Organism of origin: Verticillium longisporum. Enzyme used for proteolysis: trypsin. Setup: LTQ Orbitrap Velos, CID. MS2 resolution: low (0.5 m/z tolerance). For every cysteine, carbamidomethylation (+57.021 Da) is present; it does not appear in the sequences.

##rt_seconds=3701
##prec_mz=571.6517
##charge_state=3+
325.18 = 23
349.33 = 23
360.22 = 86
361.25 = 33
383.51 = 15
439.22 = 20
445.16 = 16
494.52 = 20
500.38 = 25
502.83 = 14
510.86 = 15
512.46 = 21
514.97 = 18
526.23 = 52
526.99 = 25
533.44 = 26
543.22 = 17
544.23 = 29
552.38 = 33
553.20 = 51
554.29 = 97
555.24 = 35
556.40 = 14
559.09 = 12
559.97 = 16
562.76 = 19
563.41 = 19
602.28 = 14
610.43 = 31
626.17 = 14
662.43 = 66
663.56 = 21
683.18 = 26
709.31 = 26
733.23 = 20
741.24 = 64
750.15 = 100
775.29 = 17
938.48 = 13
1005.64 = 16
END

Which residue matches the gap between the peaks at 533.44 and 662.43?
The step is 128.99; glutamate (E) has residue mass 129.04 and matches it.

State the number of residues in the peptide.
A total of 16 residues.

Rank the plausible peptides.
ITPAQVVDNIEALTTK, probability 99%

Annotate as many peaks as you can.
[(349.33, "y3"), (502.83, "y9^2"), (526.23, "b10^2"), (533.44, "y5"), (552.38, "y10^2"), (602.28, "y11^2"), (610.43, "b6"), (662.43, "y6"), (663.56, "y6 iso1"), (683.18, "b13^2"), (750.15, "y14^2"), (938.48, "b9")]